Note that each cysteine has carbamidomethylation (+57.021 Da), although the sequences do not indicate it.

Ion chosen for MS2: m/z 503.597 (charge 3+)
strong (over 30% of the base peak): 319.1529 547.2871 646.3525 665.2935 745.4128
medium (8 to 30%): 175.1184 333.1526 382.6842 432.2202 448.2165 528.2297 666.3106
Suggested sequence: RPNCHVVVVGSER
Estimated confidence: 99%
Could also be: none close
Neutral mass: 1507.769 Da | Order not shown by the fragments: R1-C4, G10-E12
Peak assignments: [(175.1184, "y1"), (448.2165, "y4"), (547.2871, "y5"), (646.3525, "y6"), (745.4128, "y7"), (528.2297, "b4"), (665.2935, "b5"), (333.1526, "b5++"), (382.6842, "b6++"), (432.2202, "b7++")]

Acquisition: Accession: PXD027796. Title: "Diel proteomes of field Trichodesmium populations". The sample: organism: Trichodesmium; material: colonies of mixed morphology; setting: open ocean surface, subtropical Atlantic; extract: SDS protein extract, tryptic digest. The proteins had been digested by trypsin. The mass spectrometer was Q Exactive HF.